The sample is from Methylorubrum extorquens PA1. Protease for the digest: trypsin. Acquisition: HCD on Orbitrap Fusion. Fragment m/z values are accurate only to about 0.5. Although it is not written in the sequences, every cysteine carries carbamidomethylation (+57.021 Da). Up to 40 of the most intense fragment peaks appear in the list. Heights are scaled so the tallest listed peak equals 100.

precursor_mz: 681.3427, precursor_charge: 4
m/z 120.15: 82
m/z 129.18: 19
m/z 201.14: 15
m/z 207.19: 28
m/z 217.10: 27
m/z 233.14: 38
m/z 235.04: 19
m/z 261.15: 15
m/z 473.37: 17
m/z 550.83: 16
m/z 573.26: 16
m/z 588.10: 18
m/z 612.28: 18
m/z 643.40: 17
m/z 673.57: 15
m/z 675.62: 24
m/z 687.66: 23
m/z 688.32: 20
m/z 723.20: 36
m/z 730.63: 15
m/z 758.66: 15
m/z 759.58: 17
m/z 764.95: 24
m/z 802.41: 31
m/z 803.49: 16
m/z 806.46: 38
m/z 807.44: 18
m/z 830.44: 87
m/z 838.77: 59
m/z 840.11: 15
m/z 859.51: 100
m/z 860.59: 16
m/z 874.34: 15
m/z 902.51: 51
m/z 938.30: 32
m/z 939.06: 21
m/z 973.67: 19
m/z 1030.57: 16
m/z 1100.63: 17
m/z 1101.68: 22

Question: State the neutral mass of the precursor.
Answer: The expression (m/z − 1.00728) × 4 evaluates to 2721.342 Da.

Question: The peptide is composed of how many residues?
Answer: The peptide has 28 residues.

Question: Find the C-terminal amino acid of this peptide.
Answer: It is lysine (K).

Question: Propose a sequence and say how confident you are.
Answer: FSADLDKAAGACAAGREGEATSLLAAAK
Conf.: 99%

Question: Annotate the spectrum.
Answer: imm F 120.15; y1-H2O 129.18; y2-NH3 201.14; a2 207.19; b2-H2O 217.10; b2 235.04; y5 473.37; y7 673.57; b14^2 675.62; y14^2 687.66; y15^2 723.20; y23^3 730.63; y16^2 758.66; y25^3 806.46; y26^3 or b8-H2O 830.44; y17^2 838.77; b27^3 or y27^3 859.51; y18^2 874.34; y19^2 902.51; y20^2 938.30; y21^2 973.67; b11-NH3 1030.57

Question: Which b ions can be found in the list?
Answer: b2 and b14.

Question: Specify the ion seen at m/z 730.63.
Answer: The peak at m/z 730.63 comes from y23^3, that is, the last 23 residues (DKAAGACAAGREGEATSLLAAAK), charge 3+.

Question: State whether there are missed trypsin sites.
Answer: Uncut after K7 and R16; total 2.